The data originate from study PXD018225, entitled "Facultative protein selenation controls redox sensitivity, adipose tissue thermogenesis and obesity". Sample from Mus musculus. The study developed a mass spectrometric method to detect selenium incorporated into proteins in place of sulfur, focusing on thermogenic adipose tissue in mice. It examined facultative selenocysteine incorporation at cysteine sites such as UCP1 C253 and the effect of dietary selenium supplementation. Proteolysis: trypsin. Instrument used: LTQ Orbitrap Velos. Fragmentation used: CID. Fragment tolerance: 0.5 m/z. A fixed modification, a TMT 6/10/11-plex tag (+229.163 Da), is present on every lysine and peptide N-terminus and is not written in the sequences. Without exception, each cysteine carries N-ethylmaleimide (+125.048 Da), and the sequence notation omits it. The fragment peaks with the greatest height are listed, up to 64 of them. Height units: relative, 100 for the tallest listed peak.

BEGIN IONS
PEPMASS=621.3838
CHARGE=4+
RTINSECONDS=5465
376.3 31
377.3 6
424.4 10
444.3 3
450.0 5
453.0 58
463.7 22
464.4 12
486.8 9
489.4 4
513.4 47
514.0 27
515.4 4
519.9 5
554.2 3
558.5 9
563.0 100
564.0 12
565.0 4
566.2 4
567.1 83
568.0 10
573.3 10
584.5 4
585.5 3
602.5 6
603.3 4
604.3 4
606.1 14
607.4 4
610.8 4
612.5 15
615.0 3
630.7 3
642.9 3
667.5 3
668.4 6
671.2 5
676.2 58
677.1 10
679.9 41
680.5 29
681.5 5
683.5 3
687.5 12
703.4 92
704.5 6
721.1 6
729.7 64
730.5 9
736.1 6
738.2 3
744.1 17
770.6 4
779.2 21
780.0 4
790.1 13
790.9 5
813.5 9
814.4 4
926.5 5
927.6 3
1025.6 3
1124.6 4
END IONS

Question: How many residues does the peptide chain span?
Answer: Length: 16 residues.

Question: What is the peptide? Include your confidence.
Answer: TLASPNIVVILCGNKK
Certainty: 99%
Lower-ranked matches: none

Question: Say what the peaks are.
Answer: y1 (376.3), y1 M+1 (377.3), y3^2 (424.4), b2 (444.3), y4^2 (453.0), y8^3 (486.8), b8^2 (513.4), b3 (515.4), b9^2 (563.0), y5^2 (567.1), b4 (602.5), b11^2 (676.2), y7^2 (679.9), y8^2 (729.7), y9^2 (779.2), b12^2 (790.1), b6 (813.5), b6 M+1 (814.4), b7 (926.5), b7 M+1 (927.6), b8 (1025.6), b9 (1124.6)

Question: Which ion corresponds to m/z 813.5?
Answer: The peak at m/z 813.5 is assigned to b6, which represents the first 6 residues (TLASPN), charge 1+.

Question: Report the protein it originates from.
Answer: Ras-related protein Rab-4B (Rab4b, Q91ZR1), residues 108 to 123.

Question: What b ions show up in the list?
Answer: b2, b3, b4, b6, b7, b8, b9, b11 and b12.